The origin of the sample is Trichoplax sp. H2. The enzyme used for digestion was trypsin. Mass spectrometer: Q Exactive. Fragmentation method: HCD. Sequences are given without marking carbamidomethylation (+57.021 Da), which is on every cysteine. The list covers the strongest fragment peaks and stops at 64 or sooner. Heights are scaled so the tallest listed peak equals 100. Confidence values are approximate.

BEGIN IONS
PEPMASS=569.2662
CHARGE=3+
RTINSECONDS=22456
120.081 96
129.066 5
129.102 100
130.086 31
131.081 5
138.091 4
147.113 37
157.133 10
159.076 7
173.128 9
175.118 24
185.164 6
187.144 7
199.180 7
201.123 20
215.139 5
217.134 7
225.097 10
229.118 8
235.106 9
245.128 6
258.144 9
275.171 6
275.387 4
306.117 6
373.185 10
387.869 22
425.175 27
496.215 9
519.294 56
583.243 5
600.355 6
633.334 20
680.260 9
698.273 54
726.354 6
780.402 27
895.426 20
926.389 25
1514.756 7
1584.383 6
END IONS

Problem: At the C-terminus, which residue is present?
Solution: The residue is lysine (K).

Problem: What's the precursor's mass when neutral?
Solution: A neutral mass of 1704.777 Da follows from (m/z − 1.00728) × 3.

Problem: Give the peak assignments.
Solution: y1 (147.11), y2 (275.17), y2²⁺ (138.09), y4 (519.29), y5 (633.33), y6 (780.40), y7 (895.43), b2 (225.10), b4 (425.18), b5 (496.22), b6 (583.24), b7 (698.27), b9 (926.39), y1-H2O (129.10), y1-NH3 (130.09), y2-NH3 (258.14), b7-H2O (680.26), int(AS-CO) (131.08), int(AS) (159.08), int(DL-CO) (201.12), int(PF-CO) (217.13), int(DL) (229.12), int(PF) (245.13), int(PFQ) (373.19), imm(F) (120.08)

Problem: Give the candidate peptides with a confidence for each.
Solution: HSEAASDLDFNPFQK (very high)